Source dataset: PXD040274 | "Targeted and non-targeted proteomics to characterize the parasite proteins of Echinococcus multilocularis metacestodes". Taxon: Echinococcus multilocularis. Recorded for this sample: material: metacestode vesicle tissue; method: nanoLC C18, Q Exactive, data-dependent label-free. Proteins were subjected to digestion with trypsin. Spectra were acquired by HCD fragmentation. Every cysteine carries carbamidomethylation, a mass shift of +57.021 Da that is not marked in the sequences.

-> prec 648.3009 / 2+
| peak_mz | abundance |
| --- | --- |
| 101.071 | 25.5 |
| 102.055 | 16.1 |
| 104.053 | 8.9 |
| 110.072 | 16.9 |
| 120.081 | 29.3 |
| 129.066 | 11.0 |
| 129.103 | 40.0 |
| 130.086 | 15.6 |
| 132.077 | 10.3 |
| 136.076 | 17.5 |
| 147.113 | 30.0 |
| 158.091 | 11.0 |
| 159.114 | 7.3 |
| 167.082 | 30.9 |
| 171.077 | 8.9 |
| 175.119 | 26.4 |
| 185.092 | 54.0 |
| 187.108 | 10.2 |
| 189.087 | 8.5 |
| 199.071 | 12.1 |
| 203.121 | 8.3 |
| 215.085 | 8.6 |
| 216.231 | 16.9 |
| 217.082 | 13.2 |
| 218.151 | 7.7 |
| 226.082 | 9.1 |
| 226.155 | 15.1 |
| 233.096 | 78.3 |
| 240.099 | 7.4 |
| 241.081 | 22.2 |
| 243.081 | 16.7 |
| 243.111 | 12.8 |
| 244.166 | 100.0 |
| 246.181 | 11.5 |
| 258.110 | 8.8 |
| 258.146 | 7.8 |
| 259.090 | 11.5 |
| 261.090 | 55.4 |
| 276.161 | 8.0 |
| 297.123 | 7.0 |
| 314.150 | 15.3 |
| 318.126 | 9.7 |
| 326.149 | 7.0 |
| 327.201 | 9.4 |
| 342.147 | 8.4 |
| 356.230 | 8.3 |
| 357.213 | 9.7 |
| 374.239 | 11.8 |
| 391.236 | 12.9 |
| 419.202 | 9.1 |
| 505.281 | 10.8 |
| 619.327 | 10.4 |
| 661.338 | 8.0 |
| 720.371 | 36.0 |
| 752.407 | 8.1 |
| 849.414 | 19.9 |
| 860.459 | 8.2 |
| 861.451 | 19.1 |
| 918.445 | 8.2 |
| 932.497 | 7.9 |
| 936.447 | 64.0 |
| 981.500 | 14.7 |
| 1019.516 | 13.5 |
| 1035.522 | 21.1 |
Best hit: EMVSETNMQVK (almost certain)
Modified residues: none
Molecular formula: C52H90N14O20S2
Theoretical neutral mass: 1294.5897 Da
Explained intensity: 43%
Cleavages seen: 9 of 10
Protein: Serine:threonine protein phosphatase 2A 65 kDa (A0A068Y1G7)
Protein positions: 335-345
Organism: Echinococcus multilocularis
Precursor neutral mass: 1294.587 Da
Assignments: a2 233.096, y8 936.447, b2 261.090, y1-H2O 129.103, y6 720.371, y1 147.113, imm Q 101.071, y9 1035.522, y7 849.414, b2-H2O 243.081, a1 102.055, y1-NH3 130.086, y3 374.239, y2 246.181, y4 505.281, y5 619.327, y3-NH3 357.213, imm M 104.053, b3-H2O 342.147, y3-H2O 356.230